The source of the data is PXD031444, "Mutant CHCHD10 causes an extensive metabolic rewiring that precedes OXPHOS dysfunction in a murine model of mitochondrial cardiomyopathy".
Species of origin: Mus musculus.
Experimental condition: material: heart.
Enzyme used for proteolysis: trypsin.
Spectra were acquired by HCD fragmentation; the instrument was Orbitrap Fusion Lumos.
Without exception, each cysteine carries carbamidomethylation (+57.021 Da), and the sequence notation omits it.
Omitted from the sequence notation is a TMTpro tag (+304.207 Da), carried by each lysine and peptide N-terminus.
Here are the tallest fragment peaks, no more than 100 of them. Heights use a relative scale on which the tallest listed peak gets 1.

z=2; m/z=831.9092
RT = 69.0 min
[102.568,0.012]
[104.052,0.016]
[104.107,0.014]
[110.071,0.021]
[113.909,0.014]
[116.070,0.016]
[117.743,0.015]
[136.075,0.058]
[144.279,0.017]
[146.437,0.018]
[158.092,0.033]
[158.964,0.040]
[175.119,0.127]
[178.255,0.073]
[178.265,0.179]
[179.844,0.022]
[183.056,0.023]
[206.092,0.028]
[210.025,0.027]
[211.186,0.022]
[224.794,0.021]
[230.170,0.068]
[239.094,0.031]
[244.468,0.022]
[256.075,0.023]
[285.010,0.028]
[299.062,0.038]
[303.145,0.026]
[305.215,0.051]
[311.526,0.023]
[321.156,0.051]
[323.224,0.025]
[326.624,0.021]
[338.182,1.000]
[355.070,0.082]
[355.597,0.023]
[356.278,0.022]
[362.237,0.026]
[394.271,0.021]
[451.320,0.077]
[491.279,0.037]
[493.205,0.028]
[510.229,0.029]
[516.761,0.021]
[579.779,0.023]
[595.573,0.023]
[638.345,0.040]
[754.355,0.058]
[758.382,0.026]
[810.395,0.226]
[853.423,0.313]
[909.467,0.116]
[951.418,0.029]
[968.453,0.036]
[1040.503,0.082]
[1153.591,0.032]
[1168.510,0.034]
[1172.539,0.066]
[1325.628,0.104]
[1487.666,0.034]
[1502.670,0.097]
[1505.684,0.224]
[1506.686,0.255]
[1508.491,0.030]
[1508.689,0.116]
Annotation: 175.12 is y1, 338.18 is y2, 510.23 is y4, 754.36 is y6, 853.42 is y7, 968.45 is y8, 1172.54 is y10, 362.24 is b1, 491.28 is b2, 638.35 is b3, 810.40 is b5, 909.47 is b6, 1040.50 is b7, 1153.59 is b8, 1325.63 is b10, 158.09 is y1-NH3, 321.16 is y2-NH3, 493.21 is y4-NH3, 951.42 is y8-NH3, 104.05 is imm(M), 136.08 is imm(Y), 305.22 is whole tag
Sequence: GEFGDVMLGDYR
Confidence: 99%
Lower-ranked matches: n/a
Chemical formula: C67[13C]7H112N16[15N]2O23S; Precursor mass error: -0.3 ppm; Matched intensity: 56%; Backbone bonds with an ion: 10 of 11; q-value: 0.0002; From protein: Tyrosine-protein kinase CSK (Csk, P41241); Location: 204-215; Taxon: Mus musculus; Neutral mass: 1661.804 Da